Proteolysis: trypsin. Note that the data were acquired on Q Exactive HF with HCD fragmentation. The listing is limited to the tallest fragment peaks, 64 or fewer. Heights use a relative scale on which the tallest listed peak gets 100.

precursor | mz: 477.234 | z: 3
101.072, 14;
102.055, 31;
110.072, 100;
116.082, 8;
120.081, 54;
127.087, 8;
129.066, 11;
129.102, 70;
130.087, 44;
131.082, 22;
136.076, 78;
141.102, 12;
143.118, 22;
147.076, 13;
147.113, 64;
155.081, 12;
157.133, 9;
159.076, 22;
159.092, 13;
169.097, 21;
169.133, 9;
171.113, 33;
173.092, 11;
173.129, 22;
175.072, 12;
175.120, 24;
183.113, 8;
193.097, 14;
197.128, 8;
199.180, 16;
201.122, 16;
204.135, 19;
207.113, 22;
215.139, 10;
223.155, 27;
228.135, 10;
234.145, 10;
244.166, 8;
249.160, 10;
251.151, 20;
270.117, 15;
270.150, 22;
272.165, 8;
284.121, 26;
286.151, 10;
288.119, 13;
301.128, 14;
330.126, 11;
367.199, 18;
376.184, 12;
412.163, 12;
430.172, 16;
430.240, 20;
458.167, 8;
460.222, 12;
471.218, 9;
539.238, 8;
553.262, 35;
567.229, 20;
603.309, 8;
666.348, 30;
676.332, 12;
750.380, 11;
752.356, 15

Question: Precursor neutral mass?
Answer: 1428.680 Da = 3 × (m/z − 1.00728).

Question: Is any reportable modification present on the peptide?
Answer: No.

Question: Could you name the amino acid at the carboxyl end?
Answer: Lysine, K.

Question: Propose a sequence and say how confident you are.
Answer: HYEHLFNINDK
Probability: 99%

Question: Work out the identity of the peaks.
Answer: 147.113 y1 | 376.184 y3 | 603.309 y5 | 750.380 y6 | 301.128 b2 | 430.172 b3 | 567.229 b4 | 284.121 b4²⁺ | 471.218 b7²⁺ | 129.102 y1-H2O | 130.087 y1-NH3 | 412.163 b3-H2O | 539.238 a4 | 102.055 E immonium | 110.072 H immonium | 120.081 F immonium | 136.076 Y immonium

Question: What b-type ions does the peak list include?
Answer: b2, b3, b4 and b7.

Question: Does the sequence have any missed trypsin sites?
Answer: No missed sites.